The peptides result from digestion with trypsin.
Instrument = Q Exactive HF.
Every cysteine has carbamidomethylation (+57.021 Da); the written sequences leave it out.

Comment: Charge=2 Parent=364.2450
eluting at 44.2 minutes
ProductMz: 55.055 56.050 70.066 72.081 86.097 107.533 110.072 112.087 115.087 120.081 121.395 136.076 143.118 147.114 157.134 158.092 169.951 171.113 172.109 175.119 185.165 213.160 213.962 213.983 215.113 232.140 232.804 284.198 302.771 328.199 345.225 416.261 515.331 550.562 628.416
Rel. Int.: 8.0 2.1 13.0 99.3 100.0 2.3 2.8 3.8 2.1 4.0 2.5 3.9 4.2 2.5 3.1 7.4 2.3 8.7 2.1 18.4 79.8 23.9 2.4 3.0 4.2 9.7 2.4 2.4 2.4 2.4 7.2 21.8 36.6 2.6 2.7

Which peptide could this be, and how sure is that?
VLVAIGR
Confidence in the match: 95%
Could also be: none

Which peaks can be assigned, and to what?
y1 175.119, y2 232.140, y3 345.225, y4 416.261, y5 515.331, y6 628.416, b2 213.160, y1-NH3 158.092, y2-NH3 215.113, y3-NH3 328.199, a2 185.165, internal VA-CO 143.118, internal VA 171.113, internal LVA 284.198, imm. V 72.081, imm. L/I 86.097, imm. R-NH3 112.087